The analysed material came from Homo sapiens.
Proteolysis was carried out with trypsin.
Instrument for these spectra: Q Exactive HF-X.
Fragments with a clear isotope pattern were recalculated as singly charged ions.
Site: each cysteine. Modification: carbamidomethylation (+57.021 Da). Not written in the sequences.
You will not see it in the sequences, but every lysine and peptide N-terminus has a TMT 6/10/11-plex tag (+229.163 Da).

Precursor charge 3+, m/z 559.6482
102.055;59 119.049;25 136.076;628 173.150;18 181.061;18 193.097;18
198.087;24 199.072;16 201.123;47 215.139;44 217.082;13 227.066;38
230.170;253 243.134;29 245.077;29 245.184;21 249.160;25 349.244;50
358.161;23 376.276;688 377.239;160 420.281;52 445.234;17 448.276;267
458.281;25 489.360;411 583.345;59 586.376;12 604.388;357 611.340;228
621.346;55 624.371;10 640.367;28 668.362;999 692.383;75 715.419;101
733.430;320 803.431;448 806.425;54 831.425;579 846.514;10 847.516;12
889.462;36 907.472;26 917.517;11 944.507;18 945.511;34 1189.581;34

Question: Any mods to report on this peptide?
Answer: No, none to report.

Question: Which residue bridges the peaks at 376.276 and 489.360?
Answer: Subtraction gives 113.084, which matches the residue mass of leucine or isoleucine (L/I) (113.084).

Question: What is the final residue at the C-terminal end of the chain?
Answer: That is lysine (K).

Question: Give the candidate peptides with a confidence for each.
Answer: FAYGYIEDLK
Estimated probability: 0.99

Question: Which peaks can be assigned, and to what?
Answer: 102.055 imm. E, 136.076 imm. Y, 215.139 int(IE-CO), 217.082 int(ED-CO), 227.066 int(ED-H2O), 230.170 cleaved tag, 243.134 int(IE), 245.077 int(ED), 245.184 y2^2, 349.244 a1, 358.161 int(IED), 376.276 y1, 377.239 b1, 420.281 a2, 448.276 b2, 489.360 y2, 583.345 a3, 586.376 y3-H2O, 604.388 y3, 611.340 b3, 640.367 a4, 668.362 b4, 715.419 y4-H2O, 733.430 y4, 803.431 a5, 831.425 b5, 846.514 y5, 944.507 b6

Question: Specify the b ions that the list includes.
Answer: b1, b2, b3, b4, b5 and b6.

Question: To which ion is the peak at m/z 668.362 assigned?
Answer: Ion b4 is the peak at m/z 668.362: the first 4 residues (FAYG), charge 1+.